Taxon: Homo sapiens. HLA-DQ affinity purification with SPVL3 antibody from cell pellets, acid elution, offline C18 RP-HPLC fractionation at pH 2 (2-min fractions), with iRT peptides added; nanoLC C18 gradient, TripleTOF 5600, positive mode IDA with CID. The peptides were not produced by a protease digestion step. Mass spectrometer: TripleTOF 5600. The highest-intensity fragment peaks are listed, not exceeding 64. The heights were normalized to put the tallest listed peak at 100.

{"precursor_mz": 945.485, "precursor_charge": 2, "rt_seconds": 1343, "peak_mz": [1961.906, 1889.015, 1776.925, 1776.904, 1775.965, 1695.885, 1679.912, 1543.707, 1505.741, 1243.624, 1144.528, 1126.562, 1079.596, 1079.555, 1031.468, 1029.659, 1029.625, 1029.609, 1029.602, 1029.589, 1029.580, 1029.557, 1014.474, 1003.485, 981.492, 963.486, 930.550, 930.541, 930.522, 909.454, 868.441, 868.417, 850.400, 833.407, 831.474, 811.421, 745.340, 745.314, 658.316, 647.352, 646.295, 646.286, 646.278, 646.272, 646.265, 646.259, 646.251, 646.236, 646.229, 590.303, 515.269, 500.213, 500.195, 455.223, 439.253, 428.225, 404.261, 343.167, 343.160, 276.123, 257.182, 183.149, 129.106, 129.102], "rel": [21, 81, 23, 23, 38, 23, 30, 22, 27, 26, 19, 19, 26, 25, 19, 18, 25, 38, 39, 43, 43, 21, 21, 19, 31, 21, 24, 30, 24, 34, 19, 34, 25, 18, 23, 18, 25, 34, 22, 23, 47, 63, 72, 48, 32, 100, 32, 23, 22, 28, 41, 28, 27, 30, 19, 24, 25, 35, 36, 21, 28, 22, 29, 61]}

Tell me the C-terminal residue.
G (glycine).

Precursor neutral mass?
Take the m/z, subtract 1.00728, multiply what remains by 2, and you get 1888.955 Da.

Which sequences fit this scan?
IPLDENEGIYVQDVKTG (99%)

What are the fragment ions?
183.15 (a2), 343.16 (internal VQD), 404.26 (y4), 439.25 (b4), 455.22 (y8^2+), 647.35 (y6), 850.40 (b8-18), 868.42 (b8), 909.45 (y8), 963.49 (b9-18), 981.49 (b9), 1079.56 (y10), 1126.56 (b10-18), 1144.53 (b10), 1243.62 (b11), 1695.89 (b15-18), 1776.90 (y16)

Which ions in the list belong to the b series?
b4, b8, b9, b10 and b11.

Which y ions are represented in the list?
y4, y6, y8, y10 and y16.